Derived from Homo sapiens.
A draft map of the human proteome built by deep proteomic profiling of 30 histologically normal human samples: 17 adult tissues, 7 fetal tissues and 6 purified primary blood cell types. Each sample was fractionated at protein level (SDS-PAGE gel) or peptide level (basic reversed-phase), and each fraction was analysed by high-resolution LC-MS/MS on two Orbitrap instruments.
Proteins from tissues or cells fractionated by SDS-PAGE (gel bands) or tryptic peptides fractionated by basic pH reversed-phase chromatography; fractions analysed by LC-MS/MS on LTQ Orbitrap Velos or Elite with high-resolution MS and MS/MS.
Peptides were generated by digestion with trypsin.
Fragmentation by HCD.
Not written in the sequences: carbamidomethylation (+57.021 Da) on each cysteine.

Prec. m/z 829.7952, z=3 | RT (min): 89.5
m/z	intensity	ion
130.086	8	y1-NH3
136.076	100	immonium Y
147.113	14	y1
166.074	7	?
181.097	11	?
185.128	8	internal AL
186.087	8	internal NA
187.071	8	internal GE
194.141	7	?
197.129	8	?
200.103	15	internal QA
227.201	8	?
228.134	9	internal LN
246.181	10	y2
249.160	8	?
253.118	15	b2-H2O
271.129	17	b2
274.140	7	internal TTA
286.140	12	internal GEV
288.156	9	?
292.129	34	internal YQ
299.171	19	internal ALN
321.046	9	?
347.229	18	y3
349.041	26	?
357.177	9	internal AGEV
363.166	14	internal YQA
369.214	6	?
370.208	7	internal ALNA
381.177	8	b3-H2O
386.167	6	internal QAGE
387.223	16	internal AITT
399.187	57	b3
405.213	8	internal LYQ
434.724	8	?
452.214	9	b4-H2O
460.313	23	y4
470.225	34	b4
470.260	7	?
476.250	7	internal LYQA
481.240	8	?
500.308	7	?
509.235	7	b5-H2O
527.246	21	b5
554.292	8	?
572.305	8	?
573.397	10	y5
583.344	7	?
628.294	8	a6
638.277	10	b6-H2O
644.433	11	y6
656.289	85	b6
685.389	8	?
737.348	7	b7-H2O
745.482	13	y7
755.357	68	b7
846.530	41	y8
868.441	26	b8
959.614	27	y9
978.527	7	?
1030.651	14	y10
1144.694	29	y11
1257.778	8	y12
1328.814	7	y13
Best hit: [+42.0106]-LDQAGEVLYQALNAITTAILTVK (0.99)
Formula: C112H187N27O36; Matched intensity: 84%; Bonds covered: 20 of 22; Organism: Homo sapiens